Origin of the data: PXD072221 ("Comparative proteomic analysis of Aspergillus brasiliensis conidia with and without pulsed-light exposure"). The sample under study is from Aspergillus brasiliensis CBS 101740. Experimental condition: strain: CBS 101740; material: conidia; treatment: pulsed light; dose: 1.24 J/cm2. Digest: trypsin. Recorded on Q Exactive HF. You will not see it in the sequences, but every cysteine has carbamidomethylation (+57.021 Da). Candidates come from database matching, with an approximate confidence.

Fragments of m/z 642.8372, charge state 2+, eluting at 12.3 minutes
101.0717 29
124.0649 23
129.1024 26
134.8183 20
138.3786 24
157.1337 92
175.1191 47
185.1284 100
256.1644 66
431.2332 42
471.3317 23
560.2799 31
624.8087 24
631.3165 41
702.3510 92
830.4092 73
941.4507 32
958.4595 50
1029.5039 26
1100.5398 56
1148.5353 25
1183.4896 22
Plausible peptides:
1. AIAAQQAAEQQR (prob. 99%)
Monoisotopic mass: 1283.6582 Da | Precursor mass error: +1.3 ppm | Share of listed intensity explained: 81% | Bonds covered: 9 of 11 | Protein: 40S ribosomal protein S3 (ASPBRDRAFT_155391, A0A1L9UFR2) | Organism: Aspergillus brasiliensis | Measured neutral mass: 1283.660 Da | Stretches of unproven order: A1-I2
Identified fragments: 101.0717 -> immonium Q; 157.1337 -> a2; 175.1191 -> y1; 185.1284 -> b2; 256.1644 -> b3; 431.2332 -> y3; 560.2799 -> y4; 631.3165 -> y5; 702.3510 -> y6; 830.4092 -> y7; 941.4507 -> y8-NH3; 958.4595 -> y8; 1029.5039 -> y9; 1100.5398 -> y10